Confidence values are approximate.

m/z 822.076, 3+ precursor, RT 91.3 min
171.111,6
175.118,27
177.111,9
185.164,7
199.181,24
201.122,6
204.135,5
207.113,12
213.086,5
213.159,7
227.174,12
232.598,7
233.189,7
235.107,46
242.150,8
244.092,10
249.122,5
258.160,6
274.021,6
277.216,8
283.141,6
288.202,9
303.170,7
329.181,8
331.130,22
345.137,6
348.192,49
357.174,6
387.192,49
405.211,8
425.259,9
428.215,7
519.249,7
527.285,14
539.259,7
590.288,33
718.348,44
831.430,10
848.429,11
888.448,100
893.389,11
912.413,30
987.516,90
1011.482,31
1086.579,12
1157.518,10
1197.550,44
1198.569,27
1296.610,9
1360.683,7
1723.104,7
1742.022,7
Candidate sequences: {"LLGDAAVSFTENC[+57.0215]VVGIQANTER": "confident, 99%"}
Modified residues: carbamidomethylation on C13
Molecular formula: C104H170N30O37S
Theoretical neutral mass: 2463.2064 Da
Share of listed intensity explained: 58%
Backbone bonds with an ion: 11 of 22
Observed mass: 2463.206 Da
Fragment ions: 888.448 [y8] | 987.516 [y9] | 387.192 [y3-18] | 235.107 [SF internal] | 718.348 [y6] | 590.288 [y5] | 175.118 [y1] | 199.181 [a2] | 227.174 [b2] | 1086.579 [y10] | 207.113 [SF-28 internal] | 831.430 [y7] | 244.092 [EN internal] | 242.150 [IQ internal] | 329.181 [AAVS internal] | 405.211 [y3] | 519.249 [y4] | 1360.683 [y12] | 357.174 [LGDA internal] | 171.111 [LG internal] | 345.137 [TEN internal] | 249.122 [FT internal]

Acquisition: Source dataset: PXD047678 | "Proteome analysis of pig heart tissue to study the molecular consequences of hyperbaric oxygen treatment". The sample material stems from Sus scrofa domesticus. The study asks whether oxygen availability controls OXPHOS enzyme assembly and activity in subsarcolemmal and interfibrillar cardiac mitochondria. Piglets were ventilated under normobaric (control) or hyperbaric hyperoxic (HBO) conditions for 240 min. This dataset is a full tissue proteome of heart tissue, split into a Triton-insoluble myofilament pellet and a soluble supernatant, used to check for general tissue remodeling. The sample: material: heart tissue (left ventricle); treatment: control (normobaric ventilation); extract: Triton X-100 insoluble pellet (myofilaments). Peptides were generated by digestion with trypsin. Spectra from Q Exactive, fragmentation method HCD.